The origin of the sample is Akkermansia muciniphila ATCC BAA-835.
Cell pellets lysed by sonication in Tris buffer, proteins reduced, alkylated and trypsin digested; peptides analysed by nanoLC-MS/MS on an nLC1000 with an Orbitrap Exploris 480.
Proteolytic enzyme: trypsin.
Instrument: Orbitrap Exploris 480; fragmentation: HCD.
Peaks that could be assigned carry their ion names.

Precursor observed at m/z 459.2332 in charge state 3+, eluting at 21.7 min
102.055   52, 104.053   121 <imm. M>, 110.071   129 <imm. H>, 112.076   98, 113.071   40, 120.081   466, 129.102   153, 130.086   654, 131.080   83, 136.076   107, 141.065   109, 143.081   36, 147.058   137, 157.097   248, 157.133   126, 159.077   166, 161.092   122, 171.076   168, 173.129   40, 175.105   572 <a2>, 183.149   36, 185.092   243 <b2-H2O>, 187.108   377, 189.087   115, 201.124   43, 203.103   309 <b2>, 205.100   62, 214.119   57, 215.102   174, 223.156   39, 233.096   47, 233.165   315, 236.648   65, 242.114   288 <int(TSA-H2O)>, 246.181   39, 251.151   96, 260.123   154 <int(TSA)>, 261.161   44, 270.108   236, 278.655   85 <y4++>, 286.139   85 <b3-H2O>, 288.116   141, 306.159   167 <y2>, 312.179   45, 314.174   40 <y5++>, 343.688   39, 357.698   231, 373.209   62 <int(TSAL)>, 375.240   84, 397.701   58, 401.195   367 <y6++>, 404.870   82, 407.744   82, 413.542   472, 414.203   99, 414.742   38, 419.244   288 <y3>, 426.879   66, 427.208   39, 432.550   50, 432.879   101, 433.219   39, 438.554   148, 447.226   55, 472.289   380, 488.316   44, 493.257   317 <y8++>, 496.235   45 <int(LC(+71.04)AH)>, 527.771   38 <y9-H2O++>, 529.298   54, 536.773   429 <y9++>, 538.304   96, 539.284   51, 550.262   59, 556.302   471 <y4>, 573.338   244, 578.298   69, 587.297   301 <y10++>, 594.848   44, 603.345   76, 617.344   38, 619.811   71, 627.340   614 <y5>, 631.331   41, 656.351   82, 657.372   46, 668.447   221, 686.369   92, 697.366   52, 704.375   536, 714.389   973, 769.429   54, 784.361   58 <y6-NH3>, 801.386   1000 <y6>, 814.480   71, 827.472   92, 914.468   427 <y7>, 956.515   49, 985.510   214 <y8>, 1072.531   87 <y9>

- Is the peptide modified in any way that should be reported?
  Yes. Modification(s): propionamide on C7.

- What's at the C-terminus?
  Arginine, i.e. R.

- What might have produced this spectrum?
  TTTSALC(+71.04)AHLMR
Match confidence: 0.90
Not ruled out: nothing close

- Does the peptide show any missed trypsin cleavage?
  No site was missed.

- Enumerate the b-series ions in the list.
  b2.

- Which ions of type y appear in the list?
  y2, y3, y4, y5, y6, y7, y8, y9 and y10.

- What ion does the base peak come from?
  The peak at m/z 801.386 is the ion y6, which here means the last 6 residues (CAHLMR), charge 1+.